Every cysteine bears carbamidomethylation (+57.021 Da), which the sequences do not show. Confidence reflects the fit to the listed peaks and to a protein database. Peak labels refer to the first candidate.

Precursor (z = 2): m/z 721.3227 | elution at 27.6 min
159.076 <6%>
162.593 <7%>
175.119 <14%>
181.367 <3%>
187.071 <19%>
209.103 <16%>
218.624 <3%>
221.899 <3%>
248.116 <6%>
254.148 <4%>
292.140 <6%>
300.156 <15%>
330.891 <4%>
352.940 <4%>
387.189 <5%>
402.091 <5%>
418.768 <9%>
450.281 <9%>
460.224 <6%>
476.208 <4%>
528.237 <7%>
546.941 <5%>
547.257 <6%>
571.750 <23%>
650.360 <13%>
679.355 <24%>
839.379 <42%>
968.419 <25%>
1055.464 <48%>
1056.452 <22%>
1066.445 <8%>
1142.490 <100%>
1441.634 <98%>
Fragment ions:
ion	m/z
a2	159.076
y1	175.119
b2	187.071
b3	300.156
b4	387.189
y3	450.281
y8-NH3^2	476.208
y9^2	528.237
y10^2	571.750
y6	679.355
y7	839.379
y8	968.419
y9	1055.464
y10	1142.490
prec	1441.634
Peptide call: DAISSECGGDFKR
Conf.: likely
Competing matches: DALSSECGGDFKR, unlikely
Leucine and isoleucine cannot be told apart here.

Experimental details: Material from Carassius carassius was analysed. Brain tissue lysed, acetone-precipitated, reduced, alkylated and trypsin-digested; phosphopeptides enriched on TiO2; nano-LC C18 50 cm, 180 min gradient; Q Exactive data-dependent top-10 HCD, label-free quantitation. Conditions of this sample: material: brain; extract: phosphopeptides (TiO2 enrichment). The proteins had been digested by trypsin. The mass spectrometer used for acquisition was Q Exactive.